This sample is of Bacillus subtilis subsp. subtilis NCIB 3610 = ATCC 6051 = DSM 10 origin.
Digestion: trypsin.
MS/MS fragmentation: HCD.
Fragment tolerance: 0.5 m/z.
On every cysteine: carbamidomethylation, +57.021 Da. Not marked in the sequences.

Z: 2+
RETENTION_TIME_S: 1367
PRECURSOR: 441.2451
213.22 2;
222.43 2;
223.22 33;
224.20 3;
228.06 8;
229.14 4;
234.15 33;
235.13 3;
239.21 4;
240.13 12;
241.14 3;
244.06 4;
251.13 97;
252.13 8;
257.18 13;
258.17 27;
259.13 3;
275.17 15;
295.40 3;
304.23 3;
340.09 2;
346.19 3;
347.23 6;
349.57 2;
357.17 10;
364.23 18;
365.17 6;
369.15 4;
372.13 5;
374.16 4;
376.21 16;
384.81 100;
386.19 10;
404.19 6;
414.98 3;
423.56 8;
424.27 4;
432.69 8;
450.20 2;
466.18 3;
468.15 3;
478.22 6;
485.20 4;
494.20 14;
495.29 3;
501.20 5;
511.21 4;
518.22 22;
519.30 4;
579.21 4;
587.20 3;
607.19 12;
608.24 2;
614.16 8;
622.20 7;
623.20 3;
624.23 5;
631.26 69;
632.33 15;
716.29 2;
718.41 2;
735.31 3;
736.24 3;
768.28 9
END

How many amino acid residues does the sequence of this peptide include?
7 residues long.

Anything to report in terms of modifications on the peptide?
No, none.

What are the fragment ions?
a(2) = 223.22 | b(2) = 251.13 | y(2)-H2O = 257.18 | y(2)-NH3 = 258.17 | y(2) = 275.17 | b(3)-H2O = 346.19 | b(3) = 364.23 | b(3) iso1 = 365.17 | y(6)(2+) = 384.81 | y(3)-H2O = 386.19 | y(3) = 404.19 | b(4) = 478.22 | y(4)-NH3 = 501.20 | y(4) = 518.22 | y(4) iso1 = 519.30 | b(5) = 607.19 | b(5) iso1 = 608.24 | y(5) = 631.26 | y(5) iso1 = 632.33 | b(6) = 735.31 | y(6) = 768.28

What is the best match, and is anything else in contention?
LHLNEQK
Confidence: firm

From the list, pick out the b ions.
b2, b3, b4, b5 and b6.

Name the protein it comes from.
HTH-type transcriptional regulator PchR (pchR, P40762), residues 17 to 23.

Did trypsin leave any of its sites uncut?
Count: 0.

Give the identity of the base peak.
The signal at m/z 384.81 corresponds to y(6)(2+), namely the last 6 residues (HLNEQK), charge 2+.